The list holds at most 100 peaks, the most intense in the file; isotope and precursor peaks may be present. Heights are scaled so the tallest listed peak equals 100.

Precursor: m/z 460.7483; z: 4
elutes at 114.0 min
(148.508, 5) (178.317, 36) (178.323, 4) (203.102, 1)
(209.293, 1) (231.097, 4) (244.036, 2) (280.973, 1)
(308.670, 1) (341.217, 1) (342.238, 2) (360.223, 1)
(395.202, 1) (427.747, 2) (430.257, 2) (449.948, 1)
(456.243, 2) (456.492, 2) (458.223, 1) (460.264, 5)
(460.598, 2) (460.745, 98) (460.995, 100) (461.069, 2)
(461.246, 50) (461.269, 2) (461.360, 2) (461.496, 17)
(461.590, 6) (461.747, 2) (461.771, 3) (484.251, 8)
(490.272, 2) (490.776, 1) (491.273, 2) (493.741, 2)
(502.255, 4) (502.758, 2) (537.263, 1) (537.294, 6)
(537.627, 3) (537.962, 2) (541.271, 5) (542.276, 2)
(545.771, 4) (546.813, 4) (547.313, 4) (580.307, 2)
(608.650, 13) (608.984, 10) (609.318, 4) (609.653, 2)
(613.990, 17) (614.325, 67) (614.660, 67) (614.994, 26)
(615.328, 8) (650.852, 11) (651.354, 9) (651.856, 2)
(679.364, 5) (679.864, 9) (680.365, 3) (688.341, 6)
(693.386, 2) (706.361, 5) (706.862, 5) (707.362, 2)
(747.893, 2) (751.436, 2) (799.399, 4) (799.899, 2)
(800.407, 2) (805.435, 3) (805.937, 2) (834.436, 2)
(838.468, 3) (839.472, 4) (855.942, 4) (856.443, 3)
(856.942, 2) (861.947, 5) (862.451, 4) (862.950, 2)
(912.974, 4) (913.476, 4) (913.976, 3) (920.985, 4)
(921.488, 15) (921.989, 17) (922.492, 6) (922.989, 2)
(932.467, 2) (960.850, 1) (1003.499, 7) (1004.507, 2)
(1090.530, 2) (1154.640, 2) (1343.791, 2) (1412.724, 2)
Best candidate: TEVHGFMLASALHWLK (90%)
Mass error: +7.6 ppm
Share of listed intensity explained: 55%
Bond coverage: 12 of 15
Measured neutral mass: 1838.964 Da
Fragment ions: 203.102 a2, 231.097 b2, 427.747 y7²⁺, 430.257 z3, 456.243 precursor-H2O⁴⁺, 456.492 precursor-NH3⁴⁺, 458.223 b8²⁺, 460.745 precursor⁴⁺, 460.995 precursor⁴⁺ 13C, 461.246 precursor⁴⁺ 13C2, 461.496 precursor⁴⁺ 13C3, 484.251 c4, 493.741 b9²⁺, 502.255 c9²⁺, 502.758 c9²⁺ 13C, 537.263 b10²⁺, 537.294 y14³⁺, 537.627 y14³⁺ 13C, 537.962 y14³⁺ 13C2, 541.271 c5, 542.276 c5 13C, 545.771 c10²⁺, 580.307 y15³⁺, 613.990 precursor³⁺, 650.852 z11²⁺, 651.354 z11²⁺ 13C, 651.856 z11²⁺ 13C2, 679.364 z12²⁺, 688.341 c6, 706.361 c13²⁺, 706.862 c13²⁺ 13C, 707.362 c13²⁺ 13C2, 747.893 z13²⁺, 751.436 z6, 799.399 c14²⁺, 799.899 c14²⁺ 13C, 800.407 c14²⁺ 13C2, 805.435 y14²⁺, 805.937 y14²⁺ 13C, 838.468 z7, 839.472 z7+H, 855.942 c15²⁺, 856.443 c15²⁺ 13C, 856.942 c15²⁺ 13C2, 861.947 z15²⁺, 862.451 z15²⁺ 13C, 862.950 z15²⁺ 13C2, 932.467 c8, 1003.499 c9, 1004.507 c9 13C, 1090.530 c10, 1154.640 z10+H

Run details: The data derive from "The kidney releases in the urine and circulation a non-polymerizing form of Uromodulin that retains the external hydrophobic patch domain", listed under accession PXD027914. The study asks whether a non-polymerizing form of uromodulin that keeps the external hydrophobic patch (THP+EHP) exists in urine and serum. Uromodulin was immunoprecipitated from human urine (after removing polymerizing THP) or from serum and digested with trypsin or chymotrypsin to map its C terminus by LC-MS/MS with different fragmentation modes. Sample conditions: organism: Homo sapiens; method: Orbitrap Fusion Lumos, trypsin digest, EThcD. Digestion enzyme: trypsin. Fragmentation was done with EThcD.